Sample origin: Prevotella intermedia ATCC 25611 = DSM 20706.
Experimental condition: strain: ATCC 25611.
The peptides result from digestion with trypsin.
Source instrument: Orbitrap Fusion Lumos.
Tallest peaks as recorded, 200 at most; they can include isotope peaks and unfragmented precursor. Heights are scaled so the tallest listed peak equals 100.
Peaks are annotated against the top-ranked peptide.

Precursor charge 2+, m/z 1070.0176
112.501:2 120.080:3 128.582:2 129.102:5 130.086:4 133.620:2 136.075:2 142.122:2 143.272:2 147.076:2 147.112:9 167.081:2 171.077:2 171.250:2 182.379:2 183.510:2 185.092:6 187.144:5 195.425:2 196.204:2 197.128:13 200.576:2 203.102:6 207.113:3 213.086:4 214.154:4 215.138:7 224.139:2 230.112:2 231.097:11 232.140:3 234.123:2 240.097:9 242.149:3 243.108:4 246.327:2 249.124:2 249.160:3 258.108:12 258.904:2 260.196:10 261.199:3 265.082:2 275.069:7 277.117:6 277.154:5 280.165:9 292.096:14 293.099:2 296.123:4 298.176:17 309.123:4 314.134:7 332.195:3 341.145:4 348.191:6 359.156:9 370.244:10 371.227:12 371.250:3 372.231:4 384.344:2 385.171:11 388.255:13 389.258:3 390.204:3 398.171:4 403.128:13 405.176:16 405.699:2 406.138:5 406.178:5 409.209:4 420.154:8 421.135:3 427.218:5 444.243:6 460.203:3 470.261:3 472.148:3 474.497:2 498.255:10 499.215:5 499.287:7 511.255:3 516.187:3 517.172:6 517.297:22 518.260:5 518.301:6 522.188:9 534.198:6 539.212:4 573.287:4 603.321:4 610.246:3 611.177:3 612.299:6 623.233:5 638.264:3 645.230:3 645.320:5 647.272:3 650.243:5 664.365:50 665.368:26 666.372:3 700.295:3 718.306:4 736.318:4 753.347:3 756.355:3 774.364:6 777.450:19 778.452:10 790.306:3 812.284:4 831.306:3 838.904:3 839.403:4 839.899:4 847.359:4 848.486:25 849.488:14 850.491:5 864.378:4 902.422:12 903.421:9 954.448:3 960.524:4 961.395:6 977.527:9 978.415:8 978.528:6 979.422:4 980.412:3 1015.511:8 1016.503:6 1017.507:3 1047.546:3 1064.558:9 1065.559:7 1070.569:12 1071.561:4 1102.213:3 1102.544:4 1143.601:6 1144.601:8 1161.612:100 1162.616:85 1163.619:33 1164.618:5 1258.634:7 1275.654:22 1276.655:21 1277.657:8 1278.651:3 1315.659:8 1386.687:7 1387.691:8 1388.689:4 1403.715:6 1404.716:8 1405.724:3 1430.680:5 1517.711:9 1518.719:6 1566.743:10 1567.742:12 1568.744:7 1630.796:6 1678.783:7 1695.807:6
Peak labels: y1+ (147.11); y2+ (260.20); y3+ (388.26); y4+ (517.30); y5+ (664.37); y6+ (777.45); y7+ (848.49); y8+ (977.53); y9+ (1064.56); y10+ (1161.61); y11+ (1275.65); y12+ (1403.72); y13+ (1566.74); b2+ (215.14); b5+ (573.29); b6+ (736.32); b7+ (864.38); b8+ (978.42); y1-H2O+ (129.10); y1-NH3+ (130.09); y3-H2O+ (370.24); y3-NH3+ (371.23); y4-H2O+ (499.29); y10-H2O+ (1143.60); y11-NH3+ (1258.63); y12-NH3+ (1386.69); y14-H2O++ (838.90); b2-H2O+ (197.13); b3-H2O+ (298.18); b4-H2O+ (427.22); b6-H2O+ (718.31); b8-NH3+ (961.40); a2+ (187.14); int PS-H2O (167.08); int PS (185.09); int TT (203.10); int TE-H2O (213.09); int QI-CO (214.15); int EQ-CO (230.11); int TE (231.10); int EQ-H2O (240.10); int QI (242.15); int QN (243.11); int FE-CO (249.12); int EQ (258.11); int FE (277.12); int QM[Dioxidation] (292.10); int PSE-H2O (296.12); int PSE (314.13); int AIF (332.20); int TEQ-H2O (341.15); int TEQ (359.16); int PSEA (385.17); int IFE (390.20); int EQM[Dioxidation]-H2O (403.13); int FEQ (405.18); int M[Dioxidation]QN (406.14); int QM[Dioxidation]Q (420.15); int EQM[Dioxidation] (421.14); int TTEQ (460.20); int PSEAI (498.26); int IFEQ (518.26); int TEQM[Dioxidation] (522.19); int QM[Dioxidation]QN (534.20); int PSEAIF (645.32); imm. F (120.08); y2+ iso1 (261.20); int QM[Dioxidation] iso1 (293.10); y3-H2O+ iso1 (371.25); y3-NH3+ iso1 (372.23); y3+ iso1 (389.26); int FEQ iso1 (406.18); y4+ iso1 (518.30); y5+ iso1 (665.37); y5+ iso2 (666.37); y6+ iso1 (778.45); y14-H2O++ iso1 (839.40); y14-H2O++ iso2 (839.90); y7+ iso1 (849.49); y7+ iso2 (850.49); y8+ iso1 (978.53); b8+ iso1 (979.42); y9+ iso1 (1065.56); y10-H2O+ iso1 (1144.60); y10+ iso1 (1162.62); y10+ iso2 (1163.62); y10+ iso3 (1164.62); y11+ iso1 (1276.66); y11+ iso2 (1277.66); y11+ iso3 (1278.65); y12-NH3+ iso1 (1387.69); y12-NH3+ iso2 (1388.69); y12+ iso1 (1404.72); y12+ iso2 (1405.72); y13+ iso1 (1567.74); y13+ iso2 (1568.74)
Suggested sequence: LTTEQM[Dioxidation]QNPSEAIFEQIK (probable, 90%)
Chemical formula: C91H147N23O34S; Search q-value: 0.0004; Precursor neutral mass: 2138.021 Da